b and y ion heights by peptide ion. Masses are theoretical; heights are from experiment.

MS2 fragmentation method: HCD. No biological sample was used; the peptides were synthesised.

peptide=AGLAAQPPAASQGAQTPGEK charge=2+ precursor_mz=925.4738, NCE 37
129.066 3 = b2
147.113 5 = y1
242.150 78 = b3
276.155 6 = y2
313.187 55 = b4
333.177 8 = y3
384.224 46 = b5
430.230 98 = y4
512.283 9 = b6
531.277 24 = y5
621.310 18 = y13^2+
659.336 9 = y6
669.836 50 = y14^2+
730.373 8 = y7
769.384 5 = y16^2+
787.394 28 = y8
915.453 5 = y9
1002.485 23 = y10
1073.522 14 = y11
1144.559 9 = y12
1241.612 32 = y13
1338.665 100 = y14

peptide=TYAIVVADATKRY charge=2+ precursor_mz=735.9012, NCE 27
265.118 45 = b2
336.155 100 = b3
338.182 5 = y2
449.239 36 = b4
462.251 6 = y8^2+
466.277 3 = y3
511.785 11 = y9^2+
548.308 20 = b5
567.325 5 = y4
568.327 20 = y10^2+
603.846 36 = y11^2+
638.362 19 = y5
645.364 6 = b12^2+
647.376 6 = b6
685.377 6 = y12^2+
753.389 23 = y6
824.426 61 = y7
923.495 84 = y8
1005.525 2 = b10
1022.563 83 = y9
1135.647 20 = y10
1206.684 22 = y11

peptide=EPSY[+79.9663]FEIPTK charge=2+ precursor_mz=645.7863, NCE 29
147.113 8 = y1
248.160 8 = y2
345.213 100 = y3
458.297 14 = y4
532.739 15 = y8^2+
581.265 15 = y9^2+
587.340 9 = y5
734.408 28 = y6
833.275 1 = b6
946.359 1 = b7
977.438 6 = y7
1064.470 14 = y8

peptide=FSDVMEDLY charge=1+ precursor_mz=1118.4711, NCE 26
182.081 5 = y1
235.108 4 = b2
295.165 7 = y2
350.135 69 = b3
410.192 5 = y3
449.203 80 = b4
539.235 9 = y4
580.244 55 = b5
670.275 20 = y5
709.286 41 = b6
769.344 3 = y6
824.313 100 = b7
937.397 54 = b8

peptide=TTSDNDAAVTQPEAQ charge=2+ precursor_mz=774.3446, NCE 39
147.076 73 = y1
203.103 9 = b2
218.114 76 = y2
347.156 7 = y3
405.162 4 = b4
444.209 100 = y4
519.205 3 = b5
572.267 1 = y5
634.231 8 = b6
705.269 6 = b7
776.306 7 = b8
875.374 2 = b9

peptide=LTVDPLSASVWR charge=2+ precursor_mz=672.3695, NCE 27
175.119 3 = y1
215.139 36 = b2
361.198 4 = y2
429.234 29 = b4
458.256 44 = y8^2+
460.267 2 = y3
515.769 10 = y9^2+
526.287 2 = b5
547.299 8 = y4
565.304 3 = y10^2+
615.828 2 = y11^2+
618.336 12 = y5
639.371 3 = b6
705.368 24 = y6
726.403 2 = b7
797.440 1 = b8
818.452 9 = y7
915.505 100 = y8
1030.532 47 = y9
1129.600 26 = y10
1230.648 4 = y11

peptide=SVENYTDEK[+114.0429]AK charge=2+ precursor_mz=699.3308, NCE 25
147.113 14 = y1
187.108 57 = b2
218.150 15 = y2
316.150 23 = b3
430.193 16 = b4
460.288 9 = y3
541.759 10 = y8^2+
589.330 13 = y4
593.257 22 = b5
606.281 57 = y9^2+
704.357 29 = y5
805.405 100 = y6
968.468 61 = y7
1082.511 69 = y8
1211.554 74 = y9
1251.549 11 = b10

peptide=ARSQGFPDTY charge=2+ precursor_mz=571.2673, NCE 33
182.081 30 = y1
228.146 2 = b2
283.129 23 = y2
315.178 1 = b3
324.167 3 = b6^2+
398.156 2 = y3
443.236 5 = b4
480.730 1 = b9^2+
495.209 17 = y4
500.258 16 = b5
642.277 1 = y5
647.326 100 = b6
859.406 57 = b8
960.453 12 = b9